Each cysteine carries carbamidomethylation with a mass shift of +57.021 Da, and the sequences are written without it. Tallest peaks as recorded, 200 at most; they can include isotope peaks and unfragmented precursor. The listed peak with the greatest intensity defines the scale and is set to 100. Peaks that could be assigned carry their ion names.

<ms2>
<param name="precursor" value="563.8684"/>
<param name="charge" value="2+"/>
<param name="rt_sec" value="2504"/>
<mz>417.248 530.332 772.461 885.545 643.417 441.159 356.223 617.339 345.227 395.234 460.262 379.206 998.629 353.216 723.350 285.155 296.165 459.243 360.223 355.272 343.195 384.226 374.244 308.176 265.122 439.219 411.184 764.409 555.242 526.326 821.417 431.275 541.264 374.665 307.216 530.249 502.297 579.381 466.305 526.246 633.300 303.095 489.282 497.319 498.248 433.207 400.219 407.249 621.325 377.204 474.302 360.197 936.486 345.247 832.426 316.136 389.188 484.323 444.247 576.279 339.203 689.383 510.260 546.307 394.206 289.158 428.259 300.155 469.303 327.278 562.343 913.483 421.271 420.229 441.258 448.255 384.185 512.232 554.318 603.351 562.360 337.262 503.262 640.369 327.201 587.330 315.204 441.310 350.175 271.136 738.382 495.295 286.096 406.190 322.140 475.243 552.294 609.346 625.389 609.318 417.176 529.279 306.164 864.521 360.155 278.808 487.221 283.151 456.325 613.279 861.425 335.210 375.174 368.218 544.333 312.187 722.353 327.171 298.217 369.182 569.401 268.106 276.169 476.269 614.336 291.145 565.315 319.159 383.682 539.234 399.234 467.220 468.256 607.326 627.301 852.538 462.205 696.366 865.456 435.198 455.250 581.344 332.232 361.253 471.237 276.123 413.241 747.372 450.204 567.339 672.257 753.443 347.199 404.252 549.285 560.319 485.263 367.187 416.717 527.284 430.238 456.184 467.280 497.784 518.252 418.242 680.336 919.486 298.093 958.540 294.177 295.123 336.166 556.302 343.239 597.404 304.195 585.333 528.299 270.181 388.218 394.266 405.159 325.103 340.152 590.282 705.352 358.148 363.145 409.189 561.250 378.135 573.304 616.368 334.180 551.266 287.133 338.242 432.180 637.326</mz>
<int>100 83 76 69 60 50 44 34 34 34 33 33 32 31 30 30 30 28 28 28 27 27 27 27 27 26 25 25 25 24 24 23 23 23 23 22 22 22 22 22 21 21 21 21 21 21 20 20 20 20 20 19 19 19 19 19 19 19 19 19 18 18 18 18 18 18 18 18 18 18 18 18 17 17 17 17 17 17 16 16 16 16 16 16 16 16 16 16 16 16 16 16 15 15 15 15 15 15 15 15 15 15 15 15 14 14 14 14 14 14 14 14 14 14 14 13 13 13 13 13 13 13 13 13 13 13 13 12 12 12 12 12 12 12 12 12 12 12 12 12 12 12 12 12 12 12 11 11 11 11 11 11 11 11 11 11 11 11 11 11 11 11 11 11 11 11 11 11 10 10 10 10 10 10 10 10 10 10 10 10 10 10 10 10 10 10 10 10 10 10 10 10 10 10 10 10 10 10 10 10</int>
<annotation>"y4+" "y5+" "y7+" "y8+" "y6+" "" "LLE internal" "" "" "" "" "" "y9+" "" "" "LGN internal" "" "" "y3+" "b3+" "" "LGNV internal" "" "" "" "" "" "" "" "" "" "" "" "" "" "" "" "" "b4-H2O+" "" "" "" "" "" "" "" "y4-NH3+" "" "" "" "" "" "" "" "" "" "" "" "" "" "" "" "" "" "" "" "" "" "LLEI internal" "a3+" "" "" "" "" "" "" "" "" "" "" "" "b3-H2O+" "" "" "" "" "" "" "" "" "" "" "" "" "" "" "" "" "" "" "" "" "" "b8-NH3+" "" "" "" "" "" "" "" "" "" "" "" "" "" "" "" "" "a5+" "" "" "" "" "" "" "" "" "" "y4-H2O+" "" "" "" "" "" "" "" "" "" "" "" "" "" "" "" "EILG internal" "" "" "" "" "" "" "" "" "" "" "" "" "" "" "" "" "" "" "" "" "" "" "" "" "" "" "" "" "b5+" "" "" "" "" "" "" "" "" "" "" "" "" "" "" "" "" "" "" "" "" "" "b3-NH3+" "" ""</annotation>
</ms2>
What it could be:
* KLLEILGNVK (near certain)
Elemental formula: C52H95N13O14
Calculated mass: 1125.7121 Da
Error: +9.0 ppm
Cleavages seen: 7 of 9
Stretches of unproven order: N8-K10

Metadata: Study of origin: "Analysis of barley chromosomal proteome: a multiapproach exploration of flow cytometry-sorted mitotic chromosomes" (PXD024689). The sample was obtained from Hordeum vulgare. Experimental condition: strain: Morex. Enzyme used for proteolysis: trypsin. The measurements were made on maXis.